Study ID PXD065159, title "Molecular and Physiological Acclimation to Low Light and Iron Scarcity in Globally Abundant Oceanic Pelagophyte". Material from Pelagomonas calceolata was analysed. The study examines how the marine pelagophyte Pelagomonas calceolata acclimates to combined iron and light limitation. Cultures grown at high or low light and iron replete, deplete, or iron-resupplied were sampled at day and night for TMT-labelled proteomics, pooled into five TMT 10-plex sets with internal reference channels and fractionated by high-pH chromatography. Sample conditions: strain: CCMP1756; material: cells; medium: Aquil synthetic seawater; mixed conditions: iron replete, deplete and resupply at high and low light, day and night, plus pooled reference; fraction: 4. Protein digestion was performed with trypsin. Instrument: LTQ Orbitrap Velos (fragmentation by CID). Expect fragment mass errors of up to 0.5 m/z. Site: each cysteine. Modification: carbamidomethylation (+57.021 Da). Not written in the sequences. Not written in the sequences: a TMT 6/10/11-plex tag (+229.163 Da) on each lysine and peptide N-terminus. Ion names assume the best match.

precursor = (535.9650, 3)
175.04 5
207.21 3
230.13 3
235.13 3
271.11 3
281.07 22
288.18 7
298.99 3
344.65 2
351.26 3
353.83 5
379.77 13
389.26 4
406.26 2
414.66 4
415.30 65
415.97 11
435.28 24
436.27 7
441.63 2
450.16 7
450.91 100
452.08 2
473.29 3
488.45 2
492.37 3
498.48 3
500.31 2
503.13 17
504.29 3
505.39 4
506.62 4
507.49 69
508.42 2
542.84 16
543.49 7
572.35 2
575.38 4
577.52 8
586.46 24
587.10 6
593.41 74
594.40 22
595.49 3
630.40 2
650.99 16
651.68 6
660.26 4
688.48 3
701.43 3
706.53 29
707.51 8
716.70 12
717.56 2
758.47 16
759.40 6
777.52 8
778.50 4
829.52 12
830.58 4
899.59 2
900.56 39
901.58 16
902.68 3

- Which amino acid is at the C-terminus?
  Arginine, i.e. R.

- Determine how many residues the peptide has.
  Residues: 14.

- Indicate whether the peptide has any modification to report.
  Modifications to report: none.

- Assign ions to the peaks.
  288.18 [y2], 435.28 [y3], 593.41 [y5], 706.53 [y6], 353.83 [y6++], 777.52 [y7], 389.26 [y7++], 630.40 [b4], 701.43 [b5], 758.47 [b6], 379.77 [b6++], 829.52 [b7], 415.30 [b7++], 900.56 [b8], 450.91 [b8++], 507.49 [b9++], 542.84 [b10++], 586.46 [b11++], 716.70 [b13++], 505.39 [y4-NH3], 575.38 [y5-H2O], 688.48 [y6-H2O], 650.99 [b12-H2O++], 436.27 [y3 M+1], 594.40 [y5 M+1], 707.51 [y6 M+1], 759.40 [b6 M+1], 778.50 [y7 M+1], 901.58 [b8 M+1]

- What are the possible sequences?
  1) GDLDAGAAIASFLR - 99%